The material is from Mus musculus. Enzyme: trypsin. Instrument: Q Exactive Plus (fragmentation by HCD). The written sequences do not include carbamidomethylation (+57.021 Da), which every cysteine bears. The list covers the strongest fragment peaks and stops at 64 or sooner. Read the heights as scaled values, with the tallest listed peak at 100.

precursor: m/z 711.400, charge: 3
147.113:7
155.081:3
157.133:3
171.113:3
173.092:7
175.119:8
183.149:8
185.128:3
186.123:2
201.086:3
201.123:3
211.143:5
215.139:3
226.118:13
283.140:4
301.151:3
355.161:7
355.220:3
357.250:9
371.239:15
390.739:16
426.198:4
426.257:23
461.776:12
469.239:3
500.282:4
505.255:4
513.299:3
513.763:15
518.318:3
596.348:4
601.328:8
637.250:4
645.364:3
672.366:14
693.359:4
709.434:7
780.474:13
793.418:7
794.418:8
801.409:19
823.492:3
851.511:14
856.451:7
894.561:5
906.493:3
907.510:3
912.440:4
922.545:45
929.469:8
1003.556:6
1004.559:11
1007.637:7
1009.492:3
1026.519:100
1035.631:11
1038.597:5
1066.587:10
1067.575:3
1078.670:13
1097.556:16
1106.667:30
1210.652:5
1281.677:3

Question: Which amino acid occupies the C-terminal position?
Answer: Arginine, symbol R.

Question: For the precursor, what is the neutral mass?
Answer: Mass (neutral) 2131.178 Da, computed as (m/z − 1.00728) × 3.

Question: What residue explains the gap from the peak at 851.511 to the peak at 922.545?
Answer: The spacing of 71.034 matches alanine (A), whose residue mass is 71.037.

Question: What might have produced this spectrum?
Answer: VRPGSVLAAALAPQEATEPVR, probability 99%

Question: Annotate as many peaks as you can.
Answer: 1026.519 is y9+, 922.545 is b10+, 1106.667 is b12+, 426.257 is b9++, 801.409 is y7+, 1097.556 is y10+, 390.739 is b8++, 371.239 is y3+, 513.763 is y9++, 672.366 is y6+, 851.511 is b9+, 1078.670 is a12+, 226.118 is int PQ, 780.474 is b8+, 461.776 is b10++, 1035.631 is b11+, 1066.587 is p++, 929.469 is y8+, 601.328 is y5+, 175.119 is y1+, 1007.637 is a11+, 709.434 is b7+, 355.161 is int PQE, 173.092 is int AT, 596.348 is b6+, 912.440 is y8-NH3+, 505.255 is y9-NH3++, 426.198 is int APQE, 500.282 is y4+, 201.086 is int EA, 155.081 is int PG, 185.128 is int LA, 1009.492 is y9-NH3+, 157.133 is int LA-CO, 518.318 is b11++, 1281.677 is y12+, 355.220 is b7++, 186.123 is y3++

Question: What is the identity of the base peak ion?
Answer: At m/z 1026.519 the ion is y9+, which denotes the last 9 residues (PQEATEPVR), charge 1+.

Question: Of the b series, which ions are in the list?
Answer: b6, b7, b8, b9, b10, b11 and b12.

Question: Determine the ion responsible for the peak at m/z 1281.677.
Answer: You are looking at y12+ at m/z 1281.677, which corresponds to the last 12 residues (ALAPQEATEPVR), charge 1+.